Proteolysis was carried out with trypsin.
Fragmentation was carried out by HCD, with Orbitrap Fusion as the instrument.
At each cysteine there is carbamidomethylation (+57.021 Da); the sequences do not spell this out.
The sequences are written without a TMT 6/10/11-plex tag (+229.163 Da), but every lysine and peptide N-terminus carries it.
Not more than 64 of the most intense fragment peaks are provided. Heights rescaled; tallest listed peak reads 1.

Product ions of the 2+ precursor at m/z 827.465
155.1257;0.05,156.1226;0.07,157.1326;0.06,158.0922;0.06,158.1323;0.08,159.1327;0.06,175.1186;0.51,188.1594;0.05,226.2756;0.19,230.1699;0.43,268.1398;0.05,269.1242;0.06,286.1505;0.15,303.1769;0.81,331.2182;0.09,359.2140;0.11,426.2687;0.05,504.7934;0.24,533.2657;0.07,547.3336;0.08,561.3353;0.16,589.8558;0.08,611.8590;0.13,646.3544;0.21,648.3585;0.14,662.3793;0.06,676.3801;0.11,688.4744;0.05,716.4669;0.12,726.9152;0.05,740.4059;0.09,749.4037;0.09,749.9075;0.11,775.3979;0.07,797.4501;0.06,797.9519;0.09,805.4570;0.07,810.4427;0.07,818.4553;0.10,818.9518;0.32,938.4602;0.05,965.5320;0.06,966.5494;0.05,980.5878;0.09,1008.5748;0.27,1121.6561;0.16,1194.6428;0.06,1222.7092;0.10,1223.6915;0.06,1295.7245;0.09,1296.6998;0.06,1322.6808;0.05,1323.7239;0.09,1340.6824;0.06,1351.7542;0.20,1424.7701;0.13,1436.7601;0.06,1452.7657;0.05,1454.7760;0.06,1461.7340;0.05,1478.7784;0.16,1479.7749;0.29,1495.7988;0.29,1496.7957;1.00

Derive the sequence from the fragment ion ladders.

In neutral form, the 2+ precursor at m/z 827.465 has a mass of 1652.915 Da.

Reading the y ions from the C-terminus, with water plus a proton (19.018) as the start:
y1 175.1186: +156.1008 = R
y2 303.1769: +128.0583 = Q
y4 533.2657: +230.0888 = tentatively E + T, order unknown
y5 646.3544: +113.0887 = L/I
y6 775.3979: +129.0435 = E
y7 938.4602: +163.0623 = Y
y8 1295.7245: +357.2643 = K(+229.16)
How far from the last y ion to MH+? 358.20 = E with the terminal +229.16

The b ions, taken from the N-terminus, build up from a proton (1.007):
b1 359.2140: +358.2067 = E with the terminal +229.16
b2 716.4669: +357.2529 = K(+229.16)
b4 1008.5748: +292.1079 = tentatively E + Y, order unknown
b5 1121.6561: +113.0813 = L/I
b6 1222.7092: +101.0531 = T
b7 1351.7542: +129.0450 = E
Last b ion to whole peptide (MH+, less water): 284.16 = tentatively Q + R, order unknown

Result: EKYEITEQR, 1652.914 Da (calculated). Telling L from I takes more than these masses.

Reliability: 0.99
Labelled peaks: 158.0922 (y1-NH3), 175.1186 (y1), 230.1699 (intact tag), 286.1505 (y2-NH3), 303.1769 (y2), 331.2182 (a1), 359.2140 (b1), 504.7934 (b4 2+), 533.2657 (y4), 561.3353 (b5 2+), 611.8590 (b6 2+), 646.3544 (y5), 648.3585 (y8 2+), 676.3801 (b7 2+), 688.4744 (a2), 716.4669 (b2), 740.4059 (b8 2+), 775.3979 (y6), 818.4553 (prec-H2O 2+), 818.9518 (prec-NH3 2+), 938.4602 (y7), 980.5878 (a4), 1008.5748 (b4), 1121.6561 (b5), 1222.7092 (b6), 1295.7245 (y8), 1351.7542 (b7)